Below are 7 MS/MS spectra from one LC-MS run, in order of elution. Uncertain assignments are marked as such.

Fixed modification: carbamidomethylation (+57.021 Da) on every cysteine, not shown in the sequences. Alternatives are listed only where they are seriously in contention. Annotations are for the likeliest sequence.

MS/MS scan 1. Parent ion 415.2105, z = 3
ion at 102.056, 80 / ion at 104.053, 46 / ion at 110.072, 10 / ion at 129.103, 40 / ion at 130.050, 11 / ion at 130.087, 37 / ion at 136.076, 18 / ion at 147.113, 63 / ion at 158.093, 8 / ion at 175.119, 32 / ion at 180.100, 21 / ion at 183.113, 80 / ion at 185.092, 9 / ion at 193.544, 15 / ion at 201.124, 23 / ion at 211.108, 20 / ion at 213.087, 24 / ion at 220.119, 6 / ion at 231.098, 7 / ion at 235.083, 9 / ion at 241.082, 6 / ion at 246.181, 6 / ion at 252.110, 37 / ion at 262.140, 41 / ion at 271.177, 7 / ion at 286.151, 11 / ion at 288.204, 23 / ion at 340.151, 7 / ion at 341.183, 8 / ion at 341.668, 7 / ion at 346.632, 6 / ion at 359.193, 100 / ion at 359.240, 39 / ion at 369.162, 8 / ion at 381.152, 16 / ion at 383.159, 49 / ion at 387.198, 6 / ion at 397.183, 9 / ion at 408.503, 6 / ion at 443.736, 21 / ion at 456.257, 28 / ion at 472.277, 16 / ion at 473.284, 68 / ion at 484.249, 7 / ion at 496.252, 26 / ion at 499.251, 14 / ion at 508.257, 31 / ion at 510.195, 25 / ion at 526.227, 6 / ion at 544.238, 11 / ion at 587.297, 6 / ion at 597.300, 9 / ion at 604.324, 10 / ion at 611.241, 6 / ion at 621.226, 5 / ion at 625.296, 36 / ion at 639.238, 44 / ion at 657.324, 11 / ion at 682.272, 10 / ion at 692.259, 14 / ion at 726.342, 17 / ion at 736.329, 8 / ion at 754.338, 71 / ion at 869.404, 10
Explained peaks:
147.113 → y1 +K
262.140 → y2 +D
359.193 → y3 +P
180.100 → y3++
472.277 → y4 +L
443.736 → y7++ +REQ[Deamidated]
508.257 → y8++ +E
129.103 → y1-H2O
130.087 → y1-NH3
341.183 → y3-H2O
499.251 → y8-H2O++
211.108 → b2-H2O
340.151 → b3-H2O
496.252 → b4-H2O
625.296 → b5-H2O
754.338 → b6-H2O
102.056 → a1
201.124 → a2
185.092 → int PD-CO
213.087 → int PD
286.151 → int ER
544.238 → int EREQ[Deamidated]
Sequence: EVEREQ[Deamidated]LPDK
Estimated confidence: 99%
Monoisotopic mass: 1242.6092 Da | Mass error: +0.4 ppm | Protein match: Alpha-2-macroglobulin-like protein 1 (A2ML1, A8K2U0) | Organism: Homo sapiens | Order taken from the database: E1-V2, R4-Q6

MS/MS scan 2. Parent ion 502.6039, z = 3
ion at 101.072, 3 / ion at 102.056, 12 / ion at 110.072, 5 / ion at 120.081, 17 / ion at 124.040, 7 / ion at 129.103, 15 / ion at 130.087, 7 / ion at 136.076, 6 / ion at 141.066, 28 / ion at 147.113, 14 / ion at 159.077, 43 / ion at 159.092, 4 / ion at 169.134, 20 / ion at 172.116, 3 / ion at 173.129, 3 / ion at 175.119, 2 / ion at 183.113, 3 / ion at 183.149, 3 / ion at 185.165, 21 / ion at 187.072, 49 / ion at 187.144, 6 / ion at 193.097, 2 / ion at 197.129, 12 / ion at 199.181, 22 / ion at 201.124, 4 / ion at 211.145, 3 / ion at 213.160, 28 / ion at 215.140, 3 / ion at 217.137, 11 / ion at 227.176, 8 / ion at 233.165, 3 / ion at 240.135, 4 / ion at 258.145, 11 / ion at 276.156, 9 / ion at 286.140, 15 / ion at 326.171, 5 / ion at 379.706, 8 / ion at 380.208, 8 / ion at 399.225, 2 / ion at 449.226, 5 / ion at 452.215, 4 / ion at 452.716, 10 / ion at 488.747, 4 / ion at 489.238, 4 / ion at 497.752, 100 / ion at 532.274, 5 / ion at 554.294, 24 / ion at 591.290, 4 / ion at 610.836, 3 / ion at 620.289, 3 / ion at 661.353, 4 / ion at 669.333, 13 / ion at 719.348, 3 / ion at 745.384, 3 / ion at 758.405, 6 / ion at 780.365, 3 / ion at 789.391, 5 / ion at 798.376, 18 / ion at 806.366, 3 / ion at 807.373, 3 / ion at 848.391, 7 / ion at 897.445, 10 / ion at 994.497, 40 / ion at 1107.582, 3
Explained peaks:
147.113 → y1 +K
276.156 → y2 +Q[Deamidated]
532.274 → y4 +QQ
669.333 → y5 +H
798.376 → y6 +E
897.445 → y7 +V
449.226 → y7++
994.497 → y8 +P
497.752 → y8++
1107.582 → y9 +L
554.294 → y9++
610.836 → y10++ +L
187.072 → b2 +GE
286.140 → b3 +V
399.225 → b4 +L
129.103 → y1-H2O
130.087 → y1-NH3
780.365 → y6-H2O
488.747 → y8-H2O++
489.238 → y8-NH3++
159.077 → a2
258.145 → a3
169.134 → int PV-CO
183.149 → int LP-CO
185.165 → int VL-CO
197.129 → int PV
199.181 → int LL-CO
211.145 → int LP
213.160 → int VL
227.176 → int LL
326.171 → int PVE
591.290 → int PVEHQ
719.348 → int PVEHQQ
101.072 → imm Q
102.056 → imm E
110.072 → imm H
Sequence: GEVLLPVEHQQQ[Deamidated]K
Estimated confidence: 95%
Monoisotopic mass: 1504.7886 Da | Mass error: +0.9 ppm | Protein match: Involucrin (IVL, P07476) | Organism: Homo sapiens | Order taken from the database: G1-E2

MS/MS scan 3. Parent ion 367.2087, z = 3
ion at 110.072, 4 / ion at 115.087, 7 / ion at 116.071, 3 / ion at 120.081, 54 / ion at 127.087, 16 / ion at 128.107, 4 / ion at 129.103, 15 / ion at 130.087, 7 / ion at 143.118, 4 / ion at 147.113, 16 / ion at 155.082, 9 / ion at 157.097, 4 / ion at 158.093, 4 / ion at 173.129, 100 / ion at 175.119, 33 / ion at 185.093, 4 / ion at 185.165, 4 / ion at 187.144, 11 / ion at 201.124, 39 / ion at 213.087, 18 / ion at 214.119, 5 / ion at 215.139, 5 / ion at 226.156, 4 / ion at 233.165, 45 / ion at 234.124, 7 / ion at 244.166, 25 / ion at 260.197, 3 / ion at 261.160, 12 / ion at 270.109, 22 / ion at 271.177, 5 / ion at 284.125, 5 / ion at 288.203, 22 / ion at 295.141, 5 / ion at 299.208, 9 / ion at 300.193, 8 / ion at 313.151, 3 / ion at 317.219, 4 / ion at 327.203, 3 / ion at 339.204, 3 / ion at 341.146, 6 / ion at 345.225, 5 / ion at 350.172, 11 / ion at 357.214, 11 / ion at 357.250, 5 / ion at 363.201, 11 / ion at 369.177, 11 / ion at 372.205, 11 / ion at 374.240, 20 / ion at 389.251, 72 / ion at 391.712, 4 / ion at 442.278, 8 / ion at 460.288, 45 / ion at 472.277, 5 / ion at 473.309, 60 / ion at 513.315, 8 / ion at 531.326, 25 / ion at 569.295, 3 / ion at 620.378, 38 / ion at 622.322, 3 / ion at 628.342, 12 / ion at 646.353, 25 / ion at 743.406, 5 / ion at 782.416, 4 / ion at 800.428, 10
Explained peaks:
175.119 → y1 +R
288.203 → y2 +I
389.251 → y3 +T
460.288 → y4 +A
531.326 → y5 +A
646.353 → y6 +D
743.406 → y7 +P
372.205 → y7++
800.428 → y8 +G
201.124 → b2 +SL
300.193 → b3 +V
357.214 → b4 +G
569.295 → b6 +PD
158.093 → y1-NH3
271.177 → y2-NH3
442.278 → y4-H2O
513.315 → y5-H2O
628.342 → y6-H2O
363.201 → y7-H2O++
782.416 → y8-H2O
391.712 → y8-H2O++
339.204 → b4-H2O
622.322 → b7-H2O
173.129 → a2
127.087 → int GP-CO
129.103 → int VG-CO
155.082 → int GP
157.097 → int VG
185.093 → int PD-CO
187.144 → int TI-CO
213.087 → int PD
215.139 → int TI
270.109 → int GPD
284.125 → int PDA
341.146 → int GPDA
369.177 → int VGPD
Sequence: SLVGPDAATIR
Estimated confidence: 99%
Monoisotopic mass: 1098.6033 Da | Mass error: +0.9 ppm | Protein match: Envoplakin (EVPL, Q92817) | Organism: Homo sapiens | Order taken from the database: S1-L2

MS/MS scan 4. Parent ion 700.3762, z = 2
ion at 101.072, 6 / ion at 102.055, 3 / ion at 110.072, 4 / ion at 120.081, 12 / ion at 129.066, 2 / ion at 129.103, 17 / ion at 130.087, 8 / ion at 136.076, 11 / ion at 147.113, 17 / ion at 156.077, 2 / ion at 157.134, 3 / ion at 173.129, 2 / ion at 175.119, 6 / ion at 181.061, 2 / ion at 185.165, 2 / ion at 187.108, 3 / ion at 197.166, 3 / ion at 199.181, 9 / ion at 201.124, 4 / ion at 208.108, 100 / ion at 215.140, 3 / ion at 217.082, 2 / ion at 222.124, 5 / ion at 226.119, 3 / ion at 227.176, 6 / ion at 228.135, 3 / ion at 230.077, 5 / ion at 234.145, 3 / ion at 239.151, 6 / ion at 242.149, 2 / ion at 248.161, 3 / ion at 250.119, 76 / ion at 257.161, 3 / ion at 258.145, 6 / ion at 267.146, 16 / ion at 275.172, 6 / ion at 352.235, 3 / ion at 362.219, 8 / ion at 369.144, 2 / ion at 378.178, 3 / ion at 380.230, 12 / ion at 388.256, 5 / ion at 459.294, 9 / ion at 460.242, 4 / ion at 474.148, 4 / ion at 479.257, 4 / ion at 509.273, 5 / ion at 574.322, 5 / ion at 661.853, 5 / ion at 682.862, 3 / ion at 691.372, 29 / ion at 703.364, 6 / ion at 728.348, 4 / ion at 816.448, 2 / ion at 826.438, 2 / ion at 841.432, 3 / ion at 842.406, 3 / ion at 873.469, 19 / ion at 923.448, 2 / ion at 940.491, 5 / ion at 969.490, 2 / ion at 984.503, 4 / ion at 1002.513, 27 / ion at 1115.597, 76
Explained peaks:
147.113 → y1 +K
275.172 → y2 +Q
388.256 → y3 +L
459.294 → y4 +A
574.322 → y5 +D
703.364 → y6 +E
816.448 → y7 +L
873.469 → y8 +G
1002.513 → y9 +E
1115.597 → y10 +L
826.438 → b7
129.103 → y1-H2O
130.087 → y1-NH3
258.145 → y2-NH3
984.503 → y9-H2O
267.146 → b2-H2O
380.230 → b3-H2O
509.273 → b4-H2O
923.448 → b8-H2O
129.066 → a1
257.161 → a2
691.372 → p-H2O++
242.149 → int LQ
101.072 → imm Q
102.055 → imm E
Sequence: [Acetyl]-NKLEGLEDALQK
Estimated confidence: 99%
Monoisotopic mass: 1398.7355 Da | Mass error: +1.7 ppm | Order taken from the database: N1-K2

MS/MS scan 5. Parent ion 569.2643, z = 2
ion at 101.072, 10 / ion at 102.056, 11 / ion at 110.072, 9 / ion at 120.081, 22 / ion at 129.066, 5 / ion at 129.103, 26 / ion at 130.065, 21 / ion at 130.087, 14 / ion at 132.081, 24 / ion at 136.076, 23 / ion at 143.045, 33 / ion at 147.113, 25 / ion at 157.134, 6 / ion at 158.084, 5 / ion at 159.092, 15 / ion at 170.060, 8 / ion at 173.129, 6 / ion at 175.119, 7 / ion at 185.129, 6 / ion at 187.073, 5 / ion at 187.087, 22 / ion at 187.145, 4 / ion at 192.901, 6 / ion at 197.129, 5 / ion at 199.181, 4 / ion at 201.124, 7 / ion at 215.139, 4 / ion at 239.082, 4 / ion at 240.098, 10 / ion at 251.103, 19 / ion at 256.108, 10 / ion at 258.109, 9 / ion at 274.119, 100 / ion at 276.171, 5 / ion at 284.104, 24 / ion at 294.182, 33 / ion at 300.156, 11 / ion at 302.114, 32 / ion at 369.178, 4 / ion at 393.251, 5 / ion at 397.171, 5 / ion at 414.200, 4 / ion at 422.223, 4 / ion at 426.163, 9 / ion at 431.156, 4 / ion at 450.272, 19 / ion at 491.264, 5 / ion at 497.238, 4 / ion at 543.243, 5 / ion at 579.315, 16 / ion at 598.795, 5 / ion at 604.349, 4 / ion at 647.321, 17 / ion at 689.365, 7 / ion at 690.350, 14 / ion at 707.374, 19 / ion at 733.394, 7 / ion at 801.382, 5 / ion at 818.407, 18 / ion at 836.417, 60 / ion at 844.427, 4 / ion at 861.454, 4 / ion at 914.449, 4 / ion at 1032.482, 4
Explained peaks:
147.113 → y1 +K
294.182 → y2 +F
393.251 → y3 +V
450.272 → y4 +G
579.315 → y5 +E
707.374 → y6 +Q
836.417 → y7 +E
302.114 → b2 +N[Deamidated]W
431.156 → b3 +E
129.103 → y1-H2O
130.087 → y1-NH3
276.171 → y2-H2O
689.365 → y6-H2O
690.350 → y6-NH3
818.407 → y7-H2O
284.104 → b2-H2O
274.119 → a2
187.073 → int EG
240.098 → int EQ-H2O
258.109 → int EQ
414.200 → int QEGV
101.072 → imm Q
102.056 → imm E
120.081 → imm F
159.092 → imm W
Sequence: N[Deamidated]WEQEGVFK
Estimated confidence: 99%
Monoisotopic mass: 1136.5138 Da | Mass error: +0.2 ppm | Protein match: Mucin-5B (MUC5B, Q9HC84) | Organism: Homo sapiens | Order taken from the database: N1-W2

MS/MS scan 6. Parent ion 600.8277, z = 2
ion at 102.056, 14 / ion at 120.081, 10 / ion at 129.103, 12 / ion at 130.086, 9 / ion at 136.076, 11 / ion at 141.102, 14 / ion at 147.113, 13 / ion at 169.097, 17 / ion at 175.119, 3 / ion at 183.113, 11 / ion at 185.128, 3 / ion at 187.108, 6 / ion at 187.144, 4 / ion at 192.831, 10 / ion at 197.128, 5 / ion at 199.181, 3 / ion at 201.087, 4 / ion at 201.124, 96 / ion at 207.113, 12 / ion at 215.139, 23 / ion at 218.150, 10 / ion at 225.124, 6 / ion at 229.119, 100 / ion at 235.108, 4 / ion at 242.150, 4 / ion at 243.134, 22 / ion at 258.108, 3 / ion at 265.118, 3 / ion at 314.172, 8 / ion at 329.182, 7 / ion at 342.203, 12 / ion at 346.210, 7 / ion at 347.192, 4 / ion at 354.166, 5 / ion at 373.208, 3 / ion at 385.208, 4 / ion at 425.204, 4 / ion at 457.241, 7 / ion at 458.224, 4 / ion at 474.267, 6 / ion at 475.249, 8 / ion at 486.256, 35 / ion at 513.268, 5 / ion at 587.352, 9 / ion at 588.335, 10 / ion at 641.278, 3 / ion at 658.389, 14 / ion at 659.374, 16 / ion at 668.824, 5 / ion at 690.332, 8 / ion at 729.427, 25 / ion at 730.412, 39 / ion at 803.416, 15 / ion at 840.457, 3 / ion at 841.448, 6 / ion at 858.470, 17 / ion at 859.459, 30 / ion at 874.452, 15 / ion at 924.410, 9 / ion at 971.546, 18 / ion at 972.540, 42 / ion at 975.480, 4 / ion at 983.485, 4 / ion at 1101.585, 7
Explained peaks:
147.113 → y1 +K
218.150 → y2 +A
347.192 → y3 +Q[Deamidated]
475.249 → y4 +Q
588.335 → y5 +L
659.374 → y6 +A
730.412 → y7 +A
859.459 → y8 +E
972.540 → y9 +L
1101.585 → y10 +E
229.119 → b2 +VE
342.203 → b3 +L
129.103 → y1-H2O
130.086 → y1-NH3
329.182 → y3-H2O
457.241 → y4-H2O
458.224 → y4-NH3
841.448 → y8-H2O
201.124 → a2
185.128 → int AL
201.087 → int EA
215.139 → int EL-CO
225.124 → int EL-H2O
242.150 → int LQ
243.134 → int EL
258.108 → int QQ[Deamidated]
314.172 → int LEA
385.208 → int LEAA
102.056 → imm E
Sequence: VELEAALQQ[Deamidated]AK
Estimated confidence: 55%
Close rivals: VELEAALQ[Deamidated]QAK (prob. 40%)
The peaks do not settle the modification site.
Protein match: Keratin, type II cytoskeletal 4 (KRT4, P19013) | Organism: Homo sapiens

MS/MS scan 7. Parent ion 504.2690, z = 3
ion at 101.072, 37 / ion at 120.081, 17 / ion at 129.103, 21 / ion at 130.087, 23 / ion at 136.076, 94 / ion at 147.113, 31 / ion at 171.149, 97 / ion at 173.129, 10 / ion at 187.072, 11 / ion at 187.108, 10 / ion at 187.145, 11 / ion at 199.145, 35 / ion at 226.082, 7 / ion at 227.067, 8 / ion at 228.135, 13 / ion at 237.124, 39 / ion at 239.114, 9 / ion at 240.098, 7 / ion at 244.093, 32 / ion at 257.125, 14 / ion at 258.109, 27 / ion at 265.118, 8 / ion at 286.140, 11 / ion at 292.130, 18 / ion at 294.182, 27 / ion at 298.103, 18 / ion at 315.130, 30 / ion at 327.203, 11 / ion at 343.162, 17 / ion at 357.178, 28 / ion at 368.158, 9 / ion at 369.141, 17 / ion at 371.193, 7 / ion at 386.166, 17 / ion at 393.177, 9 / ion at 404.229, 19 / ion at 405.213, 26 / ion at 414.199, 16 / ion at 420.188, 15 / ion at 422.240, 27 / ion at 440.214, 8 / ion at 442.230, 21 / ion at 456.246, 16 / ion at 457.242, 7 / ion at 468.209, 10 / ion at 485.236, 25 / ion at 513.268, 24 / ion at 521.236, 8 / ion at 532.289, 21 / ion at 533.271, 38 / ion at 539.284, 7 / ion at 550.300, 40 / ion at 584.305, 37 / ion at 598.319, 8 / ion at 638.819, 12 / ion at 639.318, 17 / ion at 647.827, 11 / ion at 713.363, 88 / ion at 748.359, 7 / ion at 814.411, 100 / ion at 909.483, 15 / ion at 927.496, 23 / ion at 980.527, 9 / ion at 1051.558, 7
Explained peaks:
147.113 → y1 +K
294.182 → y2 +F
422.240 → y3 +Q
550.300 → y4 +Q
713.363 → y5 +Y
814.411 → y6 +T
927.496 → y7 +L
199.145 → b2 +VV
327.203 → b3 +Q
442.230 → b4 +D
513.268 → b5 +A
584.305 → b6 +A
129.103 → y1-H2O
130.087 → y1-NH3
404.229 → y3-H2O
405.213 → y3-NH3
532.289 → y4-H2O
533.271 → y4-NH3
909.483 → y7-H2O
980.527 → y8-H2O
1051.558 → y9-H2O
647.827 → y11-H2O++
171.149 → a2
187.072 → int DA
228.135 → int VQ
237.124 → int TY-CO
244.093 → int QD
257.125 → int QQ
258.109 → int DAA
265.118 → int TY
292.130 → int YQ
315.130 → int QDA
343.162 → int VQD
371.193 → int DAAL
386.166 → int QDAA
393.177 → int TYQ
414.199 → int VQDA
420.188 → int YQQ
521.236 → int TYQQ
101.072 → imm Q
120.081 → imm F
136.076 → imm Y
Sequence: VVQDAALTYQQFK
Estimated confidence: 99%
Monoisotopic mass: 1509.7827 Da | Mass error: +1.6 ppm | Protein match: Envoplakin (EVPL, Q92817) | Organism: Homo sapiens | Order taken from the database: none

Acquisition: This sample is of Homo sapiens origin. The proteins underwent trypsin digestion. Precursors were fragmented using HCD.